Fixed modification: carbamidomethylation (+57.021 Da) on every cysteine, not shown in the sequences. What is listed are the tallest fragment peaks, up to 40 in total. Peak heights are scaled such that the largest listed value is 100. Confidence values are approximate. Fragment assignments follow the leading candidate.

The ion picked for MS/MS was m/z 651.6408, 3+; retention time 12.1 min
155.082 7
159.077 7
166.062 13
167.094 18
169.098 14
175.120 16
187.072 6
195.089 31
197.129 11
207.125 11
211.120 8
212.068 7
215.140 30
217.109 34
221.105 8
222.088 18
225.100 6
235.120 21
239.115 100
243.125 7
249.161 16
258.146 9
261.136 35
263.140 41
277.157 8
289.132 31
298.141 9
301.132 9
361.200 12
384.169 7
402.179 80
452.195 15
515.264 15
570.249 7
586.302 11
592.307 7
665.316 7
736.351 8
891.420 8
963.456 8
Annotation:
263.140 y2 +PF
239.115 b2 +TH
402.179 b3 +Y
515.264 b4 +I
586.302 b5 +A
221.105 b2-H2O
384.169 b3-H2O
211.120 a2
Best candidate: THYIASSNTEKTGENGPF
Conf.: fairly confident, 90%
Elemental formula: C84H125N23O31
Calculated mass: 1951.8912 Da
Precursor error: +4.8 ppm

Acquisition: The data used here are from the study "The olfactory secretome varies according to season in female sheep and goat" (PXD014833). The study's record names Capra hircus and Ovis aries. Nasal mucus extracted with CHCl3/MeOH, 2D-PAGE, in-gel trypsin digestion of spots, nano-LC C18 (PepMap) with Q Exactive, HCD MS/MS, Mascot search. Proteolysis was carried out with trypsin. Mass spectrometer: Q Exactive.